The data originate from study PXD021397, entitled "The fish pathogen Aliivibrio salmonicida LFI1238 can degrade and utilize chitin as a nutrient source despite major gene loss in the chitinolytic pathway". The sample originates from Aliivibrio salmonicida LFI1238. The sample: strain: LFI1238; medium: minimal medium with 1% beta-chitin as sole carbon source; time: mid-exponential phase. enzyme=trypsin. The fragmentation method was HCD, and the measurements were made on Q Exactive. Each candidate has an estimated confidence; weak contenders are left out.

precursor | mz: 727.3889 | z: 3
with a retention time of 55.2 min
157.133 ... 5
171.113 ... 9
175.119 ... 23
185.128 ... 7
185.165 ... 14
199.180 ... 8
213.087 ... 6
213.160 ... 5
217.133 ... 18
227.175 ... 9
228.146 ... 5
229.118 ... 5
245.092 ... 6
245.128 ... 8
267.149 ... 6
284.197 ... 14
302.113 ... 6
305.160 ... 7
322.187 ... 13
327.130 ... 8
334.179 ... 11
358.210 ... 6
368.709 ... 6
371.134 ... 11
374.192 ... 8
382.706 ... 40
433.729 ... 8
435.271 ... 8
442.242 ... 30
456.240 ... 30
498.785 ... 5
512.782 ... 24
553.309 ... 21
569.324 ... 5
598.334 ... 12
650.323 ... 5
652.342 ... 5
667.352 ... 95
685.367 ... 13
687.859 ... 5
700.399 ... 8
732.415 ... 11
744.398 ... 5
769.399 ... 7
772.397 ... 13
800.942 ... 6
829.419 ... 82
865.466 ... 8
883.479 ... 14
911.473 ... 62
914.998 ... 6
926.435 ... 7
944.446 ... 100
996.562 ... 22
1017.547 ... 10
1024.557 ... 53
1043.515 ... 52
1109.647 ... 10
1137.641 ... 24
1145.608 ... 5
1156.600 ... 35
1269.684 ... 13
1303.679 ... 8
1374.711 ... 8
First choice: ARIPDNPFILVDGSSYLFR
Confidence in the match: secure
Modified residues: none | Chemical formula: C101H154N26O28 | Mass error: +1.0 ppm | Explained intensity: 81% | Backbone bonds with an ion: 15 of 18 | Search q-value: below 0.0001 | From protein: DNA polymerase I (polA, B6EPK8) | Observed mass: 2179.145 Da | Order not fixed by the main ion series: A1-R2, I3-D5
Fragment assignments:
- 175.119: y1
- 185.165: internal LV-CO
- 199.180: internal IL-CO
- 213.087: internal PD
- 213.160: internal LV
- 217.133: internal PF-CO
- 227.175: internal IL
- 228.146: b2
- 245.128: internal PF
- 305.160: y2-NH3
- 322.187: y2
- 327.130: internal PDN
- 334.179: b6++
- 358.210: internal PFI
- 374.192: b7-NH3++
- 382.706: b7++
- 435.271: y3
- 456.240: b8++
- 512.782: b9++
- 553.309: b5
- 569.324: b10++
- 598.334: y4
- 650.323: b6-NH3
- 667.352: b6
- 685.367: y5
- 772.397: y6
- 829.419: y7
- 883.479: a8
- 911.473: b8
- 926.435: y8-H2O
- 944.446: y8
- 996.562: a9
- 1024.557: b9
- 1043.515: y9
- 1109.647: a10
- 1137.641: b10
- 1156.600: y10
- 1269.684: y11